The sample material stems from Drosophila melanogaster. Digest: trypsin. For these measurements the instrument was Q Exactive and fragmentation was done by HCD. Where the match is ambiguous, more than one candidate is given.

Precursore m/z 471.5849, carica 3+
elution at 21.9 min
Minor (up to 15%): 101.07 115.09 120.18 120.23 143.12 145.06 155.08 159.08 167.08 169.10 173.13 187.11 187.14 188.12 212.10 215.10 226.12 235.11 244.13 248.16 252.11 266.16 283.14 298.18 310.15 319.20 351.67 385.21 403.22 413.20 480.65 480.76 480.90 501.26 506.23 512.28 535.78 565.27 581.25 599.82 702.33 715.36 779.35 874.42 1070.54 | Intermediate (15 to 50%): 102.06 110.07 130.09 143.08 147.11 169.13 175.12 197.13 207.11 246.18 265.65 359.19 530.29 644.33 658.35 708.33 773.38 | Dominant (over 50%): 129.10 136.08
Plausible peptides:
1) VDKPVTN[+0.9840]GAPNATK (99%)
Monoisotopic mass: 1411.7307 Da | Bond coverage: 9 of 13 | Precursor neutral mass: 1411.733 Da | Order not fixed by the main ion series: V1-D2, P4-V5, G8-A9, P10-N11
Assigned peaks:
129.10  y1-H2O
130.09  y1-NH3
147.11  y1
187.11  a2
215.10  b2
226.12  int. GAP
248.16  y2
265.65  y5++
283.14  int. APN
298.18  int. PVT
319.20  y3
413.20  int. PVTN[+0.9840]
512.28  y5-H2O
530.29  y5
535.78  y11++
599.82  y12++
658.35  y7
773.38  y8
874.42  y9
1070.54  y11